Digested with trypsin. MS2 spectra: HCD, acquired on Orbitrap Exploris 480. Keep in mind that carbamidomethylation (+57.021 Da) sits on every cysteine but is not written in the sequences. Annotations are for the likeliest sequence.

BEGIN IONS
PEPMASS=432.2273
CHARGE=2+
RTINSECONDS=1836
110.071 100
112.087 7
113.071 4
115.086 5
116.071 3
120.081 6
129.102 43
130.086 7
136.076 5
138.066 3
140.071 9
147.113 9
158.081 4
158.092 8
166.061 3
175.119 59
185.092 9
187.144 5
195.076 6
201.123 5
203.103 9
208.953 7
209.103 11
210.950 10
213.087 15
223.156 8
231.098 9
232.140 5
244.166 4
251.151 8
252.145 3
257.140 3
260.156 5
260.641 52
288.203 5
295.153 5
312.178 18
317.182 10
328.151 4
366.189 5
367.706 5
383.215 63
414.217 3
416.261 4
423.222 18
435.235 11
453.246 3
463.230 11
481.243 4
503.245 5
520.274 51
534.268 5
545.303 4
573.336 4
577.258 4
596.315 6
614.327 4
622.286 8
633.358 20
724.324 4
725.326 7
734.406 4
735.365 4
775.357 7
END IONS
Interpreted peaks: [(175.119, "y1"), (312.178, "y2"), (383.215, "y3"), (520.274, "y4"), (260.641, "y4++"), (633.358, "y5"), (317.182, "y5++"), (734.406, "y6"), (367.706, "y6++"), (231.098, "b2"), (481.243, "b4"), (158.092, "y1-NH3"), (295.153, "y2-NH3"), (366.189, "y3-NH3"), (503.245, "y4-NH3"), (213.087, "b2-H2O"), (463.230, "b4-H2O"), (534.268, "b5-H2O"), (203.103, "a2"), (453.246, "a4"), (423.222, "p-H2O++"), (209.103, "internal HA"), (223.156, "internal LH-CO"), (251.151, "internal LH"), (110.071, "imm. H"), (112.087, "imm. R-NH3")]
Peptide: ETLHAHR
Reliability: firm, 99%
Modifications: none
Molecular formula: C36H58N14O11
Precursor error: -1.0 ppm
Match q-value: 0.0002
Precursor neutral mass: 862.440 Da
Specificity: one end was not made by the enzyme